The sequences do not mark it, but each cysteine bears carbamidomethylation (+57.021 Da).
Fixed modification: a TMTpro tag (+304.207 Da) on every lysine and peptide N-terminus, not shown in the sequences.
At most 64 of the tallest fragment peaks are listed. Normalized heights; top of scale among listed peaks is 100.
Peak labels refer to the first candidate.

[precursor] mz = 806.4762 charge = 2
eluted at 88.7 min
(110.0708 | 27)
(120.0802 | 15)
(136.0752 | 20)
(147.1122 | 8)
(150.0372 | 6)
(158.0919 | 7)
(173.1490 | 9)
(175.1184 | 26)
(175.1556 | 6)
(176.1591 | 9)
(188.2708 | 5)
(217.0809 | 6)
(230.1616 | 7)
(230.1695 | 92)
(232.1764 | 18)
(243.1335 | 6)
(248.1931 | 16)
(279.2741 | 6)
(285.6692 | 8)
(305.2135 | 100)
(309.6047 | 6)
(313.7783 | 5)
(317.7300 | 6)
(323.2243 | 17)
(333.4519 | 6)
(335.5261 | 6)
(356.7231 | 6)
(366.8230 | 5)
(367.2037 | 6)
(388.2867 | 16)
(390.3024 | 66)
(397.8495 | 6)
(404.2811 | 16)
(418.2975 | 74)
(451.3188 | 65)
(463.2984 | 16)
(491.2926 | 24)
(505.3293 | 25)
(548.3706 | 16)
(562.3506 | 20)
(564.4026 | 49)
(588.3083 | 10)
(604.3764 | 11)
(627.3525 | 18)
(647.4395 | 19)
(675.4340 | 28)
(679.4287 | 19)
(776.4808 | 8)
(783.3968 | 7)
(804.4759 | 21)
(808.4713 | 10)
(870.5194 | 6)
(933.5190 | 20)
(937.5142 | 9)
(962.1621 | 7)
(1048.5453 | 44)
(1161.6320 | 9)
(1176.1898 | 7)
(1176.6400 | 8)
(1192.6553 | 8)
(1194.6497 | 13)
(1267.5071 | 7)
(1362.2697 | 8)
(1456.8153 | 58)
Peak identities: cleaved tag at 305.2135; b1 at 418.2975; a1 at 390.3024; y1 at 451.3188; y2 at 564.4026; b7 at 1048.5453; b4 at 675.4340; b2 at 505.3293; b5 at 804.4759; b3 at 562.3506; b6 at 933.5190; y3 at 679.4287; a4 at 647.4395; y8 at 1194.6497; y4 at 808.4713; y5 at 937.5142; b8 at 1161.6320; y8-H2O at 1176.6400; a5 at 776.4808
First choice: ISGLEEDLK - confident
Modified residues: only the fixed ones
Elemental formula: C59[13C]14H124N12[15N]4O23
Monoisotopic mass: 1610.9376 Da
Share of listed intensity explained: 50%
Backbone bonds with an ion: 8 of 8
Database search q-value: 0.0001
Protein's organism: Mus musculus
Measured neutral mass: 1610.938 Da
Residues whose order the peaks leave open: none

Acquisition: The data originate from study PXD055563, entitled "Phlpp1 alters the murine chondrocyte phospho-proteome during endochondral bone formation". The sample was prepared from Mus musculus. The sample: material: chondrocytes; extract: total protein (unenriched); fraction: 12. Digestion was done with trypsin. For these measurements the instrument was Orbitrap Fusion Lumos.